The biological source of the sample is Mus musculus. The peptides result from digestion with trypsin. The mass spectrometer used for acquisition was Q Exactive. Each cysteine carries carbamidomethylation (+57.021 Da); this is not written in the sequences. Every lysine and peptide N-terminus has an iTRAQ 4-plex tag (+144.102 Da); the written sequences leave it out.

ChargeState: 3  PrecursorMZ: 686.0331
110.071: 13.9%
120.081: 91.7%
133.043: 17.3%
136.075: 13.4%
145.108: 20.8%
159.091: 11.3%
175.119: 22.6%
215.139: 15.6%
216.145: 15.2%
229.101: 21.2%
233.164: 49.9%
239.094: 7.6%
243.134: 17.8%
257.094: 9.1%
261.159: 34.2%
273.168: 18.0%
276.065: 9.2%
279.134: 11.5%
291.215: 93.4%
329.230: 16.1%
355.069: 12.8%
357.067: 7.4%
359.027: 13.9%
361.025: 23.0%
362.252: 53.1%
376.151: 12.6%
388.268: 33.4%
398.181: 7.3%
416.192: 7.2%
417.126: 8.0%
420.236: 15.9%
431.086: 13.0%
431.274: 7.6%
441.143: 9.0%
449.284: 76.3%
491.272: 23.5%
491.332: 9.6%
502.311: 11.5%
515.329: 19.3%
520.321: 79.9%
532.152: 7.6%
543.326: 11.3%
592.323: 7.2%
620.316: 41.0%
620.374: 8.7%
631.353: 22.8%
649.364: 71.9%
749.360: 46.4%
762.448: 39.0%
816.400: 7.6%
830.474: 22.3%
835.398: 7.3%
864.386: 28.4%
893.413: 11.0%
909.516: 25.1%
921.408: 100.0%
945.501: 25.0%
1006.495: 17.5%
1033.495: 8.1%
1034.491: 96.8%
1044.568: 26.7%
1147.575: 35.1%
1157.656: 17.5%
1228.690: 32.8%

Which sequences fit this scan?
QFAEEN(+0.98)GLLFLEASAK
Probability: 99%

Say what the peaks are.
y1+ +K 291.22
y2+ +A 362.25
y3+ +S 449.28
y4+ +A 520.32
y5+ +E 649.36
y6+ +L 762.45
y7+ +F 909.52
b1+ +Q 273.17
b2+ +F 420.24
b3+ +A 491.27
b4+ +E 620.32
b5+ +E 749.36
b6+ +N(+0.98) 864.39
b7+ +G 921.41
b8+ +L 1034.49
b9+ +L 1147.58
y3-H2O+ 431.27
y4-H2O+ 502.31
y5-H2O+ 631.35
a4+ 592.32
a7+ 893.41
a8+ 1006.50
int(LE-CO) 215.14
int(LF-CO) 233.16
int(LE) 243.13
int(LF) 261.16
imm. F 120.08
whole tag 145.11

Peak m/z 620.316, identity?
The ion b4+ accounts for m/z 620.316: the first 4 residues (QFAE), charge 1+.

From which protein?
Ras-related protein Rab-14 (Rab14, Q91V41), residues 141 to 156.